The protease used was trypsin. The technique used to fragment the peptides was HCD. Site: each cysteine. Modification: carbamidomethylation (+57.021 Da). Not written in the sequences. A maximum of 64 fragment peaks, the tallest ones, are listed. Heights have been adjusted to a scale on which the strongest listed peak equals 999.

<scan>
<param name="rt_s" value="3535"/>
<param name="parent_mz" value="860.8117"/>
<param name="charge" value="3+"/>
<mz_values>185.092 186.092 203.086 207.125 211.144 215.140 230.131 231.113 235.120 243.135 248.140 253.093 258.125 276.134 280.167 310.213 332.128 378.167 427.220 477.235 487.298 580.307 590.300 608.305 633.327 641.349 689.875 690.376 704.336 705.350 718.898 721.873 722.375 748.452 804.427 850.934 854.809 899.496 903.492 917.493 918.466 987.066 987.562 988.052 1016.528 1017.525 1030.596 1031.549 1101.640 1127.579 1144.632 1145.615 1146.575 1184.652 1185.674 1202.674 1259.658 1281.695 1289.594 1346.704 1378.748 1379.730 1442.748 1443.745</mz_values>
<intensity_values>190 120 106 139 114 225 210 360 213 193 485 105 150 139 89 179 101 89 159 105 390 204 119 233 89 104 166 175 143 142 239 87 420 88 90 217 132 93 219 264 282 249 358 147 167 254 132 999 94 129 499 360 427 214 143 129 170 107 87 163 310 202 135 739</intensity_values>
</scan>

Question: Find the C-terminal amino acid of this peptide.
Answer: The residue is arginine (R).

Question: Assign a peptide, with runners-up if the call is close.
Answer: ELIDHPLVIATPHLGASTIDAQLR
Assignment confidence: 0.99

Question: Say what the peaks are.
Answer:
- y10, 1031.549
- y11, 1144.632
- y4, 487.298
- y19^2 M+1, 987.562
- y13, 1378.748
- y19^2, 987.066
- b13^2, 718.898
- b5, 608.305
- a2, 215.140
- y8, 903.492
- a5, 580.307
- b2, 243.135
- int(PLV), 310.213
- y13^2 M+1, 690.376
- y13^2, 689.875
- b6, 705.350
- prec-H2O^3, 854.809
- b9, 1030.596
- b11, 1202.674
- b5-H2O, 590.300
- y12, 1281.695
- y12^2, 641.349
- b10, 1101.640
- b8-H2O, 899.496

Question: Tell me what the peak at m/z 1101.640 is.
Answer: m/z 1101.640 is due to b10, that is, the first 10 residues (ELIDHPLVIA), charge 1+.